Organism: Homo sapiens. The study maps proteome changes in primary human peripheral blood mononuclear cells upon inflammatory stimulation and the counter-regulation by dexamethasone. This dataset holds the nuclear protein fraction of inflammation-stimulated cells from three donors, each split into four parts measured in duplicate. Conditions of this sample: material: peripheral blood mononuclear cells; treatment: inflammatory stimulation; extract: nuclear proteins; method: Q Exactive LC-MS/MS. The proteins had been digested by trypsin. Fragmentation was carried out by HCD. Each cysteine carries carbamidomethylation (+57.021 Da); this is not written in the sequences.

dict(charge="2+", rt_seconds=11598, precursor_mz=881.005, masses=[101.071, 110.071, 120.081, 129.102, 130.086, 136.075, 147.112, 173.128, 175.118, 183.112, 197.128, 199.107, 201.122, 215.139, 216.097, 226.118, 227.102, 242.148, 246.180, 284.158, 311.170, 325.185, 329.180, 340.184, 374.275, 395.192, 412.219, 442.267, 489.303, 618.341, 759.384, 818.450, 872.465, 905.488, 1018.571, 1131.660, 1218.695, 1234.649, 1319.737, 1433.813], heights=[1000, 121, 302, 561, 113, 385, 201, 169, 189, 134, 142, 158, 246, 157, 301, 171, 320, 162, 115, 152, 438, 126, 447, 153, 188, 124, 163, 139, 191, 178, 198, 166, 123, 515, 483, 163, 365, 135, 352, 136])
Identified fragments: 147.112 y1 +K; 246.180 y2 +V; 374.275 y3 +K; 489.303 y4 +D; 618.341 y5 +E; 818.450 y7 +SI; 905.488 y8 +S; 1018.571 y9 +L; 1131.660 y10 +L; 1218.695 y11 +S; 1319.737 y12 +T; 201.122 b2 +LS; 329.180 b3 +Q; 442.267 b4 +L; 129.102 y1-H2O; 130.086 y1-NH3; 183.112 b2-H2O; 311.170 b3-H2O; 173.128 a2; 197.128 internal-LT-H2O; 215.139 internal-LT; 216.097 internal-SQ; 242.148 internal-QL; 101.071 imm Q
What it could be:
- LSQLTSLLSSIEDKVK (firm)
Theoretical neutral mass: 1759.9931 Da
Explained intensity: 70%
From protein: Phosphatidylinositol 3,4,5-trisphosphate 5-phosphatase 1 (INPP5D, Q92835)
Species: Homo sapiens
Order not fixed by the main ion series: L1-S2, S10-I11